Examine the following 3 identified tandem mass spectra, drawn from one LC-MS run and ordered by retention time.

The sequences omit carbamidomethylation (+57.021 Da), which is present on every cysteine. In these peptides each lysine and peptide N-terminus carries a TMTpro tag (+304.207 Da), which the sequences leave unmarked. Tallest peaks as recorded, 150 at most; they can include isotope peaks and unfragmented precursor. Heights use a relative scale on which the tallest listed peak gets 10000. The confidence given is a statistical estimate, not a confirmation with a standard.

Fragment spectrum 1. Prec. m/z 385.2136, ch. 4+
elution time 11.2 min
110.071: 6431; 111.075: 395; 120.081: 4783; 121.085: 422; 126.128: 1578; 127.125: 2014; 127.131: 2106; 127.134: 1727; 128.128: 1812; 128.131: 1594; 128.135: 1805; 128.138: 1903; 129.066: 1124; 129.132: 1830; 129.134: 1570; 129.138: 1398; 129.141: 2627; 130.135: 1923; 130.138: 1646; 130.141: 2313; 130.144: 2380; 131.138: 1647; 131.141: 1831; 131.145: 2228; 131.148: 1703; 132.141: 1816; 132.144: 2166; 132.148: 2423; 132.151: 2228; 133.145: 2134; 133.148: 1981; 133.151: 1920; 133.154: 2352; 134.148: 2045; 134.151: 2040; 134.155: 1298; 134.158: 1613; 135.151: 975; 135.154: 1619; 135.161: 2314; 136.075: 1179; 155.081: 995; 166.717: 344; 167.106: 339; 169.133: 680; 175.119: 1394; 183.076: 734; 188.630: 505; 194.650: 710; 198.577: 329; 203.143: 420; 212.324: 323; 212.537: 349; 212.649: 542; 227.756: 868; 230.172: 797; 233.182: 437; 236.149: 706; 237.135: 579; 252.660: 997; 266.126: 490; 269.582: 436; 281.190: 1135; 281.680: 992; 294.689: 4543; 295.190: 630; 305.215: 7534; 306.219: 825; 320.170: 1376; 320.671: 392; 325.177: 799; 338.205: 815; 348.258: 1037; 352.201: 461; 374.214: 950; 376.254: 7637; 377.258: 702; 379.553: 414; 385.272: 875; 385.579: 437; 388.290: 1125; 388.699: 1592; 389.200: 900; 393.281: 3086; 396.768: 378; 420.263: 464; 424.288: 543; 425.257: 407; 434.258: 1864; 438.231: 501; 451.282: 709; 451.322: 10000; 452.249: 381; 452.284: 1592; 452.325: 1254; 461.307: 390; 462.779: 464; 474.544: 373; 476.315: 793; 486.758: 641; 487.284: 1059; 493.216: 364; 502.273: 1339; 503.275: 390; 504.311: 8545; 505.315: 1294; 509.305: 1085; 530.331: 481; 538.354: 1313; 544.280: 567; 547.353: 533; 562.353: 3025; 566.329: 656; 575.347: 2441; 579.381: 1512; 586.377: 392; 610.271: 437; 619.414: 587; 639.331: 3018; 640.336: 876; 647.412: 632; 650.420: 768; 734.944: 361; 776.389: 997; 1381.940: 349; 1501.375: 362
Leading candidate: FGGPVHHQAQR
Match probability: 99%
Could also be: -
Chemical formula: C62[13C]7H105N21[15N]2O17 | Precursor mass error: +1.2 ppm | Matched intensity: 56% | Neutral mass: 1536.825 Da
Assigned peaks: 305.215 is intact tag, 110.071 is immonium H, 120.081 is immonium F, 639.331 is y5, 129.141 is reporter, 132.148 is reporter, 130.144 is reporter, 133.154 is reporter, 135.161 is reporter, 130.141 is reporter, 131.145 is reporter, 132.151 is reporter, 132.144 is reporter, 133.145 is reporter, 127.131 is reporter, 134.148 is reporter, 134.151 is reporter, 127.125 is reporter, 133.148 is reporter, 130.135 is reporter, 133.151 is reporter, 128.138 is reporter, 131.141 is reporter, 129.132 is reporter, 132.141 is reporter, 128.128 is reporter, 128.135 is reporter, 127.134 is reporter, 131.148 is reporter, 131.138 is reporter, 130.138 is reporter, 135.154 is reporter, 134.158 is reporter, 128.131 is reporter, 388.699 is y6(2+), 452.284 is b1, 126.128 is reporter, 129.134 is reporter, 129.138 is reporter, 175.119 is y1, 320.170 is y5(2+), 502.273 is y4, 134.155 is reporter, 509.305 is b2, 776.389 is y6, 135.151 is reporter, 374.214 is y3, 389.200 is y6(2+) M+1, 640.336 is y5 M+1, 306.219 is intact tag M+1, 566.329 is b3, 486.758 is y8(2+), 424.288 is a1, 438.231 is y7(2+), 121.085 is immonium F M+1, 111.075 is immonium H M+1, 320.671 is y5(2+) M+1, 503.275 is y4 M+1

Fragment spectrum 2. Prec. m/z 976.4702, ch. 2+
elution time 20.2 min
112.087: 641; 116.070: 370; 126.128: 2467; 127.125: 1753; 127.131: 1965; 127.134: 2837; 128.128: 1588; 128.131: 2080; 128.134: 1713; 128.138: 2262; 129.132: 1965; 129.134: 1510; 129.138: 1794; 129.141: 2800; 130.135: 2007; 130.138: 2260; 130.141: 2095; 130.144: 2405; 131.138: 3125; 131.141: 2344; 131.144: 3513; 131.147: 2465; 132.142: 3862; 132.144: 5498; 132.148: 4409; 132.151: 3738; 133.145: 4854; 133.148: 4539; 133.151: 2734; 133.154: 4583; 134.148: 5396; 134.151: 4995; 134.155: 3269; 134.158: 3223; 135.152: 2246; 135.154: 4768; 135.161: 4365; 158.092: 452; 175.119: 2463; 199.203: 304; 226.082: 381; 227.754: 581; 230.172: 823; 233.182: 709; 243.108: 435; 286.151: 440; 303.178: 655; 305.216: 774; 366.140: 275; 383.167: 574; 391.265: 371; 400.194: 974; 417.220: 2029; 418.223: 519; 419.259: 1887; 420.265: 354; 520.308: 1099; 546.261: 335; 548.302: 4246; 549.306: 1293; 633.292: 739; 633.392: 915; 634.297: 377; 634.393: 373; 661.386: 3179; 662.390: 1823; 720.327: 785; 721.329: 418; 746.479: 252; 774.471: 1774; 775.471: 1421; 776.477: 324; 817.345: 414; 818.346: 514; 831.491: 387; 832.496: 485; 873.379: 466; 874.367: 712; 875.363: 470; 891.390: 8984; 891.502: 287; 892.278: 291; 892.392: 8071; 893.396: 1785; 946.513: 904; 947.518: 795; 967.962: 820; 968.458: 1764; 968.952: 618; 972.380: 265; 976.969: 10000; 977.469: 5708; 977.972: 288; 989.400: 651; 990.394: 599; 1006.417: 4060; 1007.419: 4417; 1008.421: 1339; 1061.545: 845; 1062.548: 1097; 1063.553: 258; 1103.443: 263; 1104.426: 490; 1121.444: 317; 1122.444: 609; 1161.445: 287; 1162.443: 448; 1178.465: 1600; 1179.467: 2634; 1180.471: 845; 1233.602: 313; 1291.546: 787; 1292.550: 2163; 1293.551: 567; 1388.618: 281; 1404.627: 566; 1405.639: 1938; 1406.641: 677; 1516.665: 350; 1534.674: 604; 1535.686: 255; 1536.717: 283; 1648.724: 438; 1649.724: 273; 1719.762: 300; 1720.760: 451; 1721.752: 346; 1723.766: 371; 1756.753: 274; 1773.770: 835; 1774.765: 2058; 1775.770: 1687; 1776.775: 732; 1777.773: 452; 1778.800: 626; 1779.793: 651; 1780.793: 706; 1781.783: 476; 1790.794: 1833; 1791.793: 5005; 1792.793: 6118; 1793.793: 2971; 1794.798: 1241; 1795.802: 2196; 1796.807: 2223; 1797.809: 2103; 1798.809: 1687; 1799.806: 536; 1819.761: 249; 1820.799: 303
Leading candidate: NELLGDDGNSSENQR
Match probability: 99%
Could also be: -
Chemical formula: C71[13C]7H127N23[15N]2O33 | Precursor mass error: +2.8 ppm | Matched intensity: 72% | Neutral mass: 1950.926 Da
Assigned peaks: 891.390 is y8, 892.392 is y8 M+1, 132.144 is reporter, 134.148 is reporter, 134.151 is reporter, 133.145 is reporter, 135.154 is reporter, 133.154 is reporter, 133.148 is reporter, 1007.419 is y9 M+1, 132.148 is reporter, 135.161 is reporter, 548.302 is b2, 1006.417 is y9, 132.142 is reporter, 132.151 is reporter, 131.144 is reporter, 134.155 is reporter, 134.158 is reporter, 661.386 is b3, 131.138 is reporter, 127.134 is reporter, 129.141 is reporter, 133.151 is reporter, 126.128 is reporter, 131.147 is reporter, 175.119 is y1, 130.144 is reporter, 131.141 is reporter, 128.138 is reporter, 130.138 is reporter, 135.152 is reporter, 130.141 is reporter, 128.131 is reporter, 417.220 is y3, 130.135 is reporter, 127.131 is reporter, 129.132 is reporter, 419.259 is b1, 662.390 is b3 M+1, 129.138 is reporter, 893.396 is y8 M+2, 774.471 is b4, 968.458 is p-17(2+) M+1, 127.125 is reporter, 128.134 is reporter, 1178.465 is y11, 128.128 is reporter, 129.134 is reporter, 775.471 is b4 M+1, 1008.421 is y9 M+2, 549.306 is b2 M+1, 520.308 is a2, 1062.548 is b7 M+1, 400.194 is y3-17, 633.392 is a3, 946.513 is b6, 1061.545 is b7, 967.962 is p-17(2+), 947.518 is b6 M+1, 1291.546 is y12, 720.327 is y6, 305.216 is intact tag, 633.292 is y5, 874.367 is y8-17, 303.178 is y2, 989.400 is y9-17, 112.087 is immonium R-17, 968.952 is p-17(2+) M+2, 1404.627 is y13, 418.223 is y3 M+1, 1104.426 is y10-17, 875.363 is y8-17 M+1, 873.379 is y8-18, 158.092 is y1-17, 286.151 is y2-17, 243.108 is internal-NQ, 721.329 is y6 M+1, 817.345 is y7-17, 831.491 is b5, 634.297 is y5 M+1, 634.393 is a3 M+1, 391.265 is a1, 420.265 is b1 M+1, 1516.665 is y14-17, 546.261 is y4, 776.477 is b4 M+2, 1121.444 is y10, 1161.445 is y11-17, 1103.443 is y10-18, 1063.553 is b7 M+2

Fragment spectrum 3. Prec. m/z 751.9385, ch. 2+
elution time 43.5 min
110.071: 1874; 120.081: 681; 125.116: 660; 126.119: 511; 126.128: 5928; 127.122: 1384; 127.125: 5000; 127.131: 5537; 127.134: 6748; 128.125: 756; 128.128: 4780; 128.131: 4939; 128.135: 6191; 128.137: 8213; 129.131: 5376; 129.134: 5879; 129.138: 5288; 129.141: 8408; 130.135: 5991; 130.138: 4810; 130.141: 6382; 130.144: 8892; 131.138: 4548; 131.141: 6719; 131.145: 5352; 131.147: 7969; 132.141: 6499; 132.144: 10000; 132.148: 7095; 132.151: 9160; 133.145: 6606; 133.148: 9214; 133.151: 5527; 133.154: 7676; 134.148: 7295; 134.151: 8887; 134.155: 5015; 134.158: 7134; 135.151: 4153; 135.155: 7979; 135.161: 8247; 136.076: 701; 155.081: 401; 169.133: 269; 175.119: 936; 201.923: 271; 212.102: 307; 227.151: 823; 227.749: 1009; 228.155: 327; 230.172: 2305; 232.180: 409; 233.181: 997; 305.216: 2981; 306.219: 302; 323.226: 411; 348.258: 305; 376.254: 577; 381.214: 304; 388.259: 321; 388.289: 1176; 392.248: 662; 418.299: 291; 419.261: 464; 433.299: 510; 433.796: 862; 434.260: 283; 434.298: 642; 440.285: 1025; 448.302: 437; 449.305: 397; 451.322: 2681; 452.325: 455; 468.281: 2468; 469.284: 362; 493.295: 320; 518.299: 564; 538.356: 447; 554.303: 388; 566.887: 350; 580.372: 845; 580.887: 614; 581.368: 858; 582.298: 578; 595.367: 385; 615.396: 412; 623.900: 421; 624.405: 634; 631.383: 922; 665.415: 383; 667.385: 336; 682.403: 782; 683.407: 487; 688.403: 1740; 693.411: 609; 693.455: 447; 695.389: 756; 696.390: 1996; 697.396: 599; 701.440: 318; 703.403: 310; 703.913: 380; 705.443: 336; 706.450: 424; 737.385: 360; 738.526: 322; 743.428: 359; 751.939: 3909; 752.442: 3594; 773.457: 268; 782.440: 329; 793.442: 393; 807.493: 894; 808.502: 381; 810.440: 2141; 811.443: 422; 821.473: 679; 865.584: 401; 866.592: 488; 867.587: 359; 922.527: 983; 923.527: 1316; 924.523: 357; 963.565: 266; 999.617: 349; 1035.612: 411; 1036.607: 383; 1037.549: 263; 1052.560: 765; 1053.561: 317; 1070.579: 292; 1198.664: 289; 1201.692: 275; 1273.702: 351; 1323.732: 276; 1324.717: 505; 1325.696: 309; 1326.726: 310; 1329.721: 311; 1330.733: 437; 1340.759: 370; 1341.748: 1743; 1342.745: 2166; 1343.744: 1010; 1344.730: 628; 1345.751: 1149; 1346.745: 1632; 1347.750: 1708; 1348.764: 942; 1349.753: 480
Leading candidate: YIDNLEK
Match probability: 99%
Could also be: -
Chemical formula: C56[13C]14H113N11[15N]4O20 | Precursor mass error: -0.9 ppm | Matched intensity: 82% | Neutral mass: 1501.862 Da
Assigned peaks: 132.144 is reporter, 133.148 is reporter, 132.151 is reporter, 130.144 is reporter, 134.151 is reporter, 129.141 is reporter, 135.161 is reporter, 128.137 is reporter, 135.155 is reporter, 131.147 is reporter, 133.154 is reporter, 134.148 is reporter, 134.158 is reporter, 132.148 is reporter, 127.134 is reporter, 131.141 is reporter, 133.145 is reporter, 132.141 is reporter, 130.141 is reporter, 128.135 is reporter, 130.135 is reporter, 126.128 is reporter, 129.134 is reporter, 127.131 is reporter, 133.151 is reporter, 129.131 is reporter, 131.145 is reporter, 129.138 is reporter, 134.155 is reporter, 127.125 is reporter, 128.131 is reporter, 130.138 is reporter, 128.128 is reporter, 131.138 is reporter, 135.151 is reporter, 305.216 is intact tag, 451.322 is y1, 468.281 is b1, 810.440 is b4, 696.390 is b3, 127.122 is reporter, 923.527 is b5, 440.285 is a1, 922.527 is y5, 807.493 is y4, 581.368 is b2, 580.372 is y2, 1052.560 is b6, 128.125 is reporter, 136.076 is immonium Y, 697.396 is b3 M+1, 518.299 is y6(2+), 126.119 is reporter, 452.325 is y1 M+1, 693.455 is y3, 811.443 is b4 M+1, 1035.612 is y6, 1036.607 is y6 M+1, 808.502 is y4 M+1, 469.284 is b1 M+1, 743.428 is p-17(2+), 924.523 is b5 M+1, 782.440 is a4, 1053.561 is b6 M+1, 306.219 is intact tag M+1

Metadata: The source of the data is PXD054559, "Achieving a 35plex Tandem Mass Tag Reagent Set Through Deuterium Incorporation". The sample material stems from Homo sapiens. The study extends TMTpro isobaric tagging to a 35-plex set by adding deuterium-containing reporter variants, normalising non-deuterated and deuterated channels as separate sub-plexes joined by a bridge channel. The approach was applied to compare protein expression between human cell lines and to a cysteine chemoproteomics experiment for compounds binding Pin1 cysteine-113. Sample details: material: cells. The proteins underwent trypsin digestion. Dissociation method: HCD.